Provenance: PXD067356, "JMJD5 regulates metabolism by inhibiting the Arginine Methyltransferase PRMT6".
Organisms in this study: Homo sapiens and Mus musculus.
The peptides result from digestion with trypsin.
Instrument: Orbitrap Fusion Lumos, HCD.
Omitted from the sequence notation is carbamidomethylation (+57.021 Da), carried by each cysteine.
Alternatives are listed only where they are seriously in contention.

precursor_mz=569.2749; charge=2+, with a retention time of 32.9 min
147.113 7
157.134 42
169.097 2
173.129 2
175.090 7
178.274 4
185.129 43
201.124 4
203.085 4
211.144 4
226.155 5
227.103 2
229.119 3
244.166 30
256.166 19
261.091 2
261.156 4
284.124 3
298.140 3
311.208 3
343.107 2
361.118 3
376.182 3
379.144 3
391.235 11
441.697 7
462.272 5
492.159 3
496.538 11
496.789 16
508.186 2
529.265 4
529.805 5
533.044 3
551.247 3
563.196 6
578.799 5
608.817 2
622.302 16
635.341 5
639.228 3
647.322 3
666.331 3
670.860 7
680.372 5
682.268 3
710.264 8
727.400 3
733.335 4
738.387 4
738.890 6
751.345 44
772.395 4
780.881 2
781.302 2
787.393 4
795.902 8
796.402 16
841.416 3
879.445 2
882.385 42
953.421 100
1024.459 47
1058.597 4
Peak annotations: {"y1": 147.113, "a2": 157.134, "AM-CO internal": 175.090, "b2": 185.129, "AM internal": 203.085, "y2-H2O": 226.155, "y2": 244.166, "b3": 256.166, "ME internal": 261.091, "ECA-H2O internal": 343.107, "ECA internal": 361.118, "CAF internal": 379.144, "y3": 391.235, "y7^2+": 441.697, "y4": 462.272, "AMEC internal": 492.159, "ECAF internal": 508.186, "y5": 622.302, "y6-H2O": 733.335, "y6": 751.345, "y7": 882.385, "y8": 953.421, "y9": 1024.459}
Candidate: LAAMECAFPK
ID confidence: confident, 99%
Molecular formula: C50H80N12O14S2 | Monoisotopic mass: 1136.5358 Da | Bond coverage: 9 of 9 | Protein match: Breast cancer type 2 susceptibility protein (BRCA2, P51587) | Location: 2631-2640 | Species: Homo sapiens